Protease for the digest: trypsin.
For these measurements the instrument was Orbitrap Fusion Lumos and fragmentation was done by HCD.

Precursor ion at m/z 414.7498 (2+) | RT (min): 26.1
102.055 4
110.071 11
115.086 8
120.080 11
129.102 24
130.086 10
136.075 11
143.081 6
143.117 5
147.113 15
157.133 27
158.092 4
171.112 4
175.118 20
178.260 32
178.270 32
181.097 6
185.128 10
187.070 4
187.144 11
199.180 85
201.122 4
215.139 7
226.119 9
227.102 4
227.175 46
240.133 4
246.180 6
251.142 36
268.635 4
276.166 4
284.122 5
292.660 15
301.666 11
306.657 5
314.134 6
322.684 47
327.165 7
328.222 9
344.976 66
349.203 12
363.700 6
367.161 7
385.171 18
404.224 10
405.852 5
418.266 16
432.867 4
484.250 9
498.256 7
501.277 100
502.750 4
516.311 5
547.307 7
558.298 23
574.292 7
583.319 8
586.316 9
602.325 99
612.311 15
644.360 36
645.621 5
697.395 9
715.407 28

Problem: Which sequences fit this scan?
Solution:
* LLTPQTR	almost certain, 99%

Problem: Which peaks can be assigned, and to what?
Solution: 158.092: y1-NH3, 175.118: y1, 187.144: int. LT-CO, 199.180: a2, 215.139: int. LT, 226.119: int. PQ, 227.175: b2, 251.142: y4²⁺, 276.166: y2, 292.660: y5-H2O²⁺, 301.666: y5²⁺, 327.165: int. TPQ, 328.222: b3, 349.203: y6-H2O²⁺, 404.224: y3, 484.250: y4-NH3, 501.277: y4, 602.325: y5, 697.395: y6-H2O, 715.407: y6

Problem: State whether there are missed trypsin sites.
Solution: None present.

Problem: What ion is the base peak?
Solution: m/z 501.277 is identified as y4, representing the last 4 residues (PQTR), charge 1+.

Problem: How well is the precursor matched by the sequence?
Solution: m/z (calc) = 414.7505; error = -1.8 ppm.